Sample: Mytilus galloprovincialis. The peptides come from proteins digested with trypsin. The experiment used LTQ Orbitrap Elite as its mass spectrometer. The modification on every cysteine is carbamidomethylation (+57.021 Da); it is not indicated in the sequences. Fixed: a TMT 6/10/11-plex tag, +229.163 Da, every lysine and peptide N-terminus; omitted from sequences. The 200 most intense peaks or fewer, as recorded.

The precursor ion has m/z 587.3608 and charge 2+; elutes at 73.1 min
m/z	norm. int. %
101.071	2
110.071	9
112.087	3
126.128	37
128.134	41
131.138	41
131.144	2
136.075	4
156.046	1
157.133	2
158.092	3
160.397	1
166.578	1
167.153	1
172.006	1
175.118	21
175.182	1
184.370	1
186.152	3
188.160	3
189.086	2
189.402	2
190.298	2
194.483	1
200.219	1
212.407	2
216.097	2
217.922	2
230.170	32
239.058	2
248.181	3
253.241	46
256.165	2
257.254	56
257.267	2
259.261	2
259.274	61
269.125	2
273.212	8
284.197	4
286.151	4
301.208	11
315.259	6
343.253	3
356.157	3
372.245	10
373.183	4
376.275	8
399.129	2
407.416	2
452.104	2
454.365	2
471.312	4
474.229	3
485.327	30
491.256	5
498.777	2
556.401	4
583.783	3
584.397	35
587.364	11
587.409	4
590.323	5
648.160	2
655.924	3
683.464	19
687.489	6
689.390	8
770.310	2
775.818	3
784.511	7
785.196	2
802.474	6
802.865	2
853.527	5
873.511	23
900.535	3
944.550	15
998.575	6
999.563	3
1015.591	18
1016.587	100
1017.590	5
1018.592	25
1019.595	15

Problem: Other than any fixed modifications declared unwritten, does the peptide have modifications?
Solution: No reportable modification.

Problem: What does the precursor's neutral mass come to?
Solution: 1172.707 Da; that is (m/z − 1.00728) times 2.

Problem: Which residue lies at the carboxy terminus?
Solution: R = arginine.

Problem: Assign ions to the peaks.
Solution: 175.118 [y1 +R], 491.256 [y4 +TSQ], 590.323 [y5 +V], 689.390 [y6 +V], 802.474 [y7 +L], 873.511 [y8 +A], 301.208 [b1 +A], 372.245 [b2 +A], 485.327 [b3 +L], 584.397 [b4 +V], 683.464 [b5 +V], 784.511 [b6 +T], 158.092 [y1-NH3], 286.151 [y2-NH3], 373.183 [y3-NH3], 474.229 [y4-NH3], 853.527 [b7-H2O], 273.212 [a1], 556.401 [a4], 587.364 [precursor 2+], 284.197 [internal-ALV], 101.071 [imm Q], 112.087 [imm R-NH3], 230.170 [tag ion], 126.128 [reporter], 128.134 [reporter], 131.138 [reporter], 131.144 [reporter]

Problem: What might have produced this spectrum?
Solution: AALVVTSQR (0.99)

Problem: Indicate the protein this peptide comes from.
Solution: Serine/threonine-protein kinase mTOR (MGAL_10B090030, A0A8B6BQ03), residues 201 to 209 (shared; other genes: 1).

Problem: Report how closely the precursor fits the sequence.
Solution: The error is -0.8 ppm, given a calculated m/z of 587.3613.